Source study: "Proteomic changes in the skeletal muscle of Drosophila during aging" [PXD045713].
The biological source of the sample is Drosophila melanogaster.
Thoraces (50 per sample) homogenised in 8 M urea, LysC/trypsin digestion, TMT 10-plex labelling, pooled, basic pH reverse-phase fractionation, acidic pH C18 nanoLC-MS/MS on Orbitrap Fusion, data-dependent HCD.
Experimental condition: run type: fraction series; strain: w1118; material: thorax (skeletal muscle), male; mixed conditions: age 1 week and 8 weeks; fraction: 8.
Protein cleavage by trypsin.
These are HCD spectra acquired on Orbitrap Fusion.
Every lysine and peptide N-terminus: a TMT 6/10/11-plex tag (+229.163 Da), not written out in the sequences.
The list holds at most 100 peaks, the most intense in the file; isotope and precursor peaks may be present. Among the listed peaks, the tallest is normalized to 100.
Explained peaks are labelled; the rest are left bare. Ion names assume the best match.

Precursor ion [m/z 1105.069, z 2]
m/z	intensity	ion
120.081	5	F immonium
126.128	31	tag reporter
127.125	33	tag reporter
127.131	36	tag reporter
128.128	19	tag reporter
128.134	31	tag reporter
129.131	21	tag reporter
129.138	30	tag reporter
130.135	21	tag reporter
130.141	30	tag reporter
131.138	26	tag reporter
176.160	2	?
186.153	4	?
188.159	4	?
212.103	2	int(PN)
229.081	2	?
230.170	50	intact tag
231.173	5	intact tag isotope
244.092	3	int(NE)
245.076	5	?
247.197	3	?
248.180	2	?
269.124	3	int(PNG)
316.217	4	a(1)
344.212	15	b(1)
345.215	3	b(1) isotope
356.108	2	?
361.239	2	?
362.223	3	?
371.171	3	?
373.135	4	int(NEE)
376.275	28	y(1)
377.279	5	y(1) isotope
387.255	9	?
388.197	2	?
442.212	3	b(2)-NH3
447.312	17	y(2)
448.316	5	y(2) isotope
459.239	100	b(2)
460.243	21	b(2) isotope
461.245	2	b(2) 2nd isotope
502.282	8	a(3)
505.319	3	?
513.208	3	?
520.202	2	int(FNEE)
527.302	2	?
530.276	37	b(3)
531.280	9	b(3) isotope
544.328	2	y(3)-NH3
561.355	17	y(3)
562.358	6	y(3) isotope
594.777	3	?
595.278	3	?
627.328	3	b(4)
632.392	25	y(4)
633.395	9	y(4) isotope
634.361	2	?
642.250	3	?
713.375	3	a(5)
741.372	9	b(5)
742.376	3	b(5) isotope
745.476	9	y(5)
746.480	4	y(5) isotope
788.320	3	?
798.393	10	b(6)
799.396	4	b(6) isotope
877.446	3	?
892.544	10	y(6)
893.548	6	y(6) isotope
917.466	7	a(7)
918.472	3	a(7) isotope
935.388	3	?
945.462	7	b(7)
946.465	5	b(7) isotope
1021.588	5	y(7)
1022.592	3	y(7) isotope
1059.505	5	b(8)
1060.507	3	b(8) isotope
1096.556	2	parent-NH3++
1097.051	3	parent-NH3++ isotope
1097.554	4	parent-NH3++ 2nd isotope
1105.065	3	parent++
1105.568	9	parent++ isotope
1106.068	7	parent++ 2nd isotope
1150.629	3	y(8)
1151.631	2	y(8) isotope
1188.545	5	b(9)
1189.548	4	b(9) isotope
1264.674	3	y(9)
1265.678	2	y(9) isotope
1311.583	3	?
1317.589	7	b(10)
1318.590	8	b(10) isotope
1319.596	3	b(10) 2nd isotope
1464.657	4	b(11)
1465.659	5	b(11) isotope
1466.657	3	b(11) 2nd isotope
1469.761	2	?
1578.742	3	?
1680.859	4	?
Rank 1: NDAPNGFNEEFIANAK (99%)
Modifications: only the fixed ones
Molecular formula: C92[13C]8H151N23[15N]2O31
Explained intensity: 91%
Bond coverage: 15 of 15
Observed mass: 2208.123 Da
Order not fixed by the main ion series: none